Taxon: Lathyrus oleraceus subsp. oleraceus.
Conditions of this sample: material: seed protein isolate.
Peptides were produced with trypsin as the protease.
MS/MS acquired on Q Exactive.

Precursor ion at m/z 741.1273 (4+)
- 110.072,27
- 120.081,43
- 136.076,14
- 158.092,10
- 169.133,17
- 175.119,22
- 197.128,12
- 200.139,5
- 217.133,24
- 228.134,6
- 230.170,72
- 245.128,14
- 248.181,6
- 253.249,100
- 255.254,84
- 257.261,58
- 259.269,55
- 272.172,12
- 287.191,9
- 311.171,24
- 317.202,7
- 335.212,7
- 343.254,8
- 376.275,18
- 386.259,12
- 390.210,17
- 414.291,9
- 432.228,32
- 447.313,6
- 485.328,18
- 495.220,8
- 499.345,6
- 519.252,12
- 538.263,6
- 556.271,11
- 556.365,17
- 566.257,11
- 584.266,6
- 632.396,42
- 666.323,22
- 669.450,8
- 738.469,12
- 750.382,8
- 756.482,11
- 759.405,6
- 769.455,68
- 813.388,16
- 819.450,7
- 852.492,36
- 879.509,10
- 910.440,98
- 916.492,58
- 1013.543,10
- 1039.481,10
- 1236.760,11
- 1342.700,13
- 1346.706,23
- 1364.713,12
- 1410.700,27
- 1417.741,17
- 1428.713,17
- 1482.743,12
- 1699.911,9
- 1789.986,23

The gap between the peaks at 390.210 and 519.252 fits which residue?
Gap: 129.042 | Match: glutamate (E) | Residue mass: 129.043

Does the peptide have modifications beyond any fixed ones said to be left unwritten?
Yes. Modification(s): a TMT 6/10/11-plex tag on the N-terminus and oxidation on M6.

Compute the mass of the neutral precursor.
2960.480 Da, calculated as (m/z − 1.00728) × 4.

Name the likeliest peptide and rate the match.
[TMT6plex]-IAAFHM[Oxidation]PPSSGSAPVNLEPFFESAGR
Chance of being right: 98%
Other contenders: none

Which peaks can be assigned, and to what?
110.072 imm H; 120.081 imm F; 158.092 y1-NH3; 175.119 y1; 230.170 tag ion; 311.171 PVN internal; 343.254 b1; 390.210 y4; 414.291 b2; 485.328 b3; 519.252 y5; 632.396 b4; 666.323 y6; 750.382 b13²⁺; 769.455 b5; 813.388 y7; 852.492 b6-CH4SO; 910.440 y8; 916.492 b6; 1013.543 b7; 1039.481 y9; 1364.713 b12-CH4SO; 1410.700 b12-H2O; 1428.713 b12

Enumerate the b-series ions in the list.
b1, b2, b3, b4, b5, b6, b7, b12 and b13.

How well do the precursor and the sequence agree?
By calculation the m/z is 741.1246, which means an error of +3.6 ppm.